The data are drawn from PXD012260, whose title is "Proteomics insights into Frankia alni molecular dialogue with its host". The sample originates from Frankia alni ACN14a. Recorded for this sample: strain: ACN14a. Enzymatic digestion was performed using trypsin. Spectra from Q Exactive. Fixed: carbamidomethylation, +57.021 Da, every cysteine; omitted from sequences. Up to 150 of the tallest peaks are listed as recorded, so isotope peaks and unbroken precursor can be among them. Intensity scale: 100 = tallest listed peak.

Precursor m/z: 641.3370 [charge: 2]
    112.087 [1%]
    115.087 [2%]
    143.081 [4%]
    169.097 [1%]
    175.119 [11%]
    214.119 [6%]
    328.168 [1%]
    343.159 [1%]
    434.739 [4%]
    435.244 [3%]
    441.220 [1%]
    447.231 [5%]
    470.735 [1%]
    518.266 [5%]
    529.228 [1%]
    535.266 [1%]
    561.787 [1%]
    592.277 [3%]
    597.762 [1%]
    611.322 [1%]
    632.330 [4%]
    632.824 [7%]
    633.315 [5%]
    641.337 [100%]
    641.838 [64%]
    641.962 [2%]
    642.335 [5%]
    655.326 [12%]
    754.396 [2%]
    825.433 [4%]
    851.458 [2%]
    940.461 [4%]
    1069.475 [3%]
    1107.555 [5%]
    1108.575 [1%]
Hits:
- AAAAESALRHER	good
Modifications: none; Molecular formula: C52H88N20O18; Theoretical neutral mass: 1280.6585 Da; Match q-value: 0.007; Precursor neutral mass: 1280.659 Da
Explained peaks:
175.119: y1
441.220: y3
434.739: y7²⁺
143.081: b2
214.119: b3
1107.555: b11
561.787: y10-NH3²⁺
115.087: a2
632.330: p-H2O²⁺
632.824: p-NH3²⁺
641.337: p²⁺
343.159: int(AAAE)
112.087: imm. R-NH3
435.244: y7²⁺ iso1
641.838: p²⁺ iso1
642.335: p²⁺ iso2